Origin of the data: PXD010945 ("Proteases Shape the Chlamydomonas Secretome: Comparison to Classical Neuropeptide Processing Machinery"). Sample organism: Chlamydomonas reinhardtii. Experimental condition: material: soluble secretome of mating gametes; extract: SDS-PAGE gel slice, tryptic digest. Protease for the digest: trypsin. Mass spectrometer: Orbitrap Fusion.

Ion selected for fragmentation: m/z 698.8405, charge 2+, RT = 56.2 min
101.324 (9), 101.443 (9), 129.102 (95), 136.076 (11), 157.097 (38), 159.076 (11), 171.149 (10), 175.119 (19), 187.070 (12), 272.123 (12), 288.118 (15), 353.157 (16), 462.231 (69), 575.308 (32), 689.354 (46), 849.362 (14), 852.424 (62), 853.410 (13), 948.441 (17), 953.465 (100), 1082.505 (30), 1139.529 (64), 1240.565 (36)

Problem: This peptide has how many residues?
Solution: It contains 13 residues.

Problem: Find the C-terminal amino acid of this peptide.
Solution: R, that is, arginine.

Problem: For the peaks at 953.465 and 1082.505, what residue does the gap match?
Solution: The peaks are 129.040 apart, matching glutamate (E) with residue mass 129.043.

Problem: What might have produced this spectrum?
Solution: GVTGETYNIGTER (prob. 0.99)

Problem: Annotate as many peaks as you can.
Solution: 129.10 (a(2)), 136.08 (imm Y), 157.10 (b(2)), 159.08 (internal TG), 175.12 (y(1)), 187.07 (internal GE), 288.12 (internal TGE), 462.23 (y(4)), 575.31 (y(5)), 689.35 (y(6)), 852.42 (y(7)), 953.47 (y(8)), 1082.51 (y(9)), 1139.53 (y(10)), 1240.57 (y(11))

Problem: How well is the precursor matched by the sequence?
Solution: We calculate m/z 698.8388, so the error is +2.5 ppm.